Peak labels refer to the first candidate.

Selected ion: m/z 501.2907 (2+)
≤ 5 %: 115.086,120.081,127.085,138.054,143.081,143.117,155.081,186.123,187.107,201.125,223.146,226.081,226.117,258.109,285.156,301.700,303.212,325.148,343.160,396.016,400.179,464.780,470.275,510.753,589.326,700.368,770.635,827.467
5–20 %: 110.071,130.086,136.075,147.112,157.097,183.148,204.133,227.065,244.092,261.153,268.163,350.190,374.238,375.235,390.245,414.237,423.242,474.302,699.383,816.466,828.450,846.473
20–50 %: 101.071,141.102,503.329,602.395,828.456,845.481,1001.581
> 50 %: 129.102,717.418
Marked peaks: 101.07 [Imm-Q], 129.10 [a2], 130.09 [y1-NH3], 147.11 [y1], 157.10 [b2], 244.09 [int QD], 285.16 [b3], 301.70 [y5++], 303.21 [y2], 343.16 [int VQD], 390.25 [y3], 400.18 [b4], 414.24 [y7-H2O++], 423.24 [y7++], 503.33 [y4], 602.40 [y5], 717.42 [y6], 827.47 [y7-H2O], 828.46 [y7-NH3], 845.48 [y7]
Suggested sequence: GVQDVLSRK - 99%
Modifications: none
Chemical formula: C42H76N14O14
Monoisotopic mass: 1000.5665 Da
Precursor error: +0.3 ppm
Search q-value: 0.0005
Source protein: Fructose-bisphosphate aldolase (DASC09_045880, A0AAV5QQR6)
Residues: 2-10
Neutral mass: 1000.567 Da
Order not shown by the fragments: G1-V2

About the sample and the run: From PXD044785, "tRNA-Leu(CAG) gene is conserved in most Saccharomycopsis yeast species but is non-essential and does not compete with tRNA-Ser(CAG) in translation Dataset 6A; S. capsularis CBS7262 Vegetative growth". Material from Saccharomycopsis capsularis was analysed. The study asks whether the conserved tRNA-Leu(CAG) gene in Saccharomycopsis yeasts causes CUG codons to be translated as leucine, particularly during sporulation. This dataset profiles the proteome of vegetatively grown S. capsularis CBS7262. One sample was analysed as a fractionated digest and as a whole cell lysate, to check CUG codon translation by mass spectrometry. Cells scraped from YPD agar; Preomics iST lysis, LysC/trypsin digestion, optional iST column fractionation; C18 nanoLC (60 min for fractions, 180 min for whole lysate) on Q Exactive, DDA top-12 HCD. The sample: strain: CBS7262; material: cells; time: vegetative growth, 3 days; medium: YPD agar. Proteins were cut into peptides with trypsin. The instrument used was Q Exactive. These are deconvoluted peaks, so an ion of higher charge, the precursor included, can appear at its 1+ m/z.